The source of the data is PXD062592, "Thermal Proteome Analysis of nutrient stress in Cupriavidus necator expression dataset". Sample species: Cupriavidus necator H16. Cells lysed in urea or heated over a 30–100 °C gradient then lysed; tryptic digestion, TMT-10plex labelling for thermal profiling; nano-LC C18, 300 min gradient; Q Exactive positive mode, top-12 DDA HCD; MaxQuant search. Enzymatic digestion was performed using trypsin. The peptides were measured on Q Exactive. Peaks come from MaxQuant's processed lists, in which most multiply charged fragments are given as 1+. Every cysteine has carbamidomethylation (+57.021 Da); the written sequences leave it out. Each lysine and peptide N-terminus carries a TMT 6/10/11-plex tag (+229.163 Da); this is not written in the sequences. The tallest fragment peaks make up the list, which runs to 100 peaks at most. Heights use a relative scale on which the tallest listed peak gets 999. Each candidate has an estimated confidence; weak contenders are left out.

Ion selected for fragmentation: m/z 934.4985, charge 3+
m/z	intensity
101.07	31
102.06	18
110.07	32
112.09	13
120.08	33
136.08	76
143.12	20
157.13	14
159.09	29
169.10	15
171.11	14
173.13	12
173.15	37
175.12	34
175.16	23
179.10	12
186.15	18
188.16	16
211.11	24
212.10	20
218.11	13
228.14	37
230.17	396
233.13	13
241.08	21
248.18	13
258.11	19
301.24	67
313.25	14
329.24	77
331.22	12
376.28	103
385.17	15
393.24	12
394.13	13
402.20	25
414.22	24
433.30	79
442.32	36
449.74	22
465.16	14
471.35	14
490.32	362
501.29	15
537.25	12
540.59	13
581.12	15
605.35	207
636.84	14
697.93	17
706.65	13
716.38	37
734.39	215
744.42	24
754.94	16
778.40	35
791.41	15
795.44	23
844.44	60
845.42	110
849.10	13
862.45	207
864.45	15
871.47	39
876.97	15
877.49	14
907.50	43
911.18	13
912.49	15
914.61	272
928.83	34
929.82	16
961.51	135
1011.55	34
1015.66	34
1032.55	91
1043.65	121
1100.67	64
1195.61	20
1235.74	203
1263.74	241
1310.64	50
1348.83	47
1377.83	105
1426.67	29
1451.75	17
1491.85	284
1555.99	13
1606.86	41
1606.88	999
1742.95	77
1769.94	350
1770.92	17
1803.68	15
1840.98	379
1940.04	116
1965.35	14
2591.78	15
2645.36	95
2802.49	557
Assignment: VLKDEGYIDDYAVQEDGGK (99%)
Formula: C116[13C]12H200N25[15N]3O41
Error: -0.1 ppm
Cleavages seen: 16 of 18
Organism: Cupriavidus necator
Interpreted peaks: 376.28 -> y1; 433.30 -> y2; 490.32 -> y3; 605.35 -> y4; 734.39 -> y5; 862.45 -> y6; 961.51 -> y7; 1032.55 -> y8; 1195.61 -> y9; 1310.64 -> y10; 329.24 -> b1; 442.32 -> b2; 914.61 -> b4; 1043.65 -> b5; 1100.67 -> b6; 1263.74 -> b7; 1491.85 -> b9; 1606.88 -> b10; 1769.94 -> b11; 1840.98 -> b12; 1940.04 -> b13; 716.38 -> y5-H2O; 844.44 -> y6-H2O; 845.42 -> y6-NH3; 876.97 -> b11-NH3++; 301.24 -> a1; 1015.66 -> a5; 1235.74 -> a7; 928.83 -> precursor-NH3+++; 143.12 -> int(AV-CO); 171.11 -> int(AV); 228.14 -> int(VQ); 258.11 -> int(QE); 394.13 -> int(DDY); 465.16 -> int(DEGY); 471.35 -> int(LK); 101.07 -> immonium Q; 102.06 -> immonium E; 136.08 -> immonium Y; 230.17 -> intact tag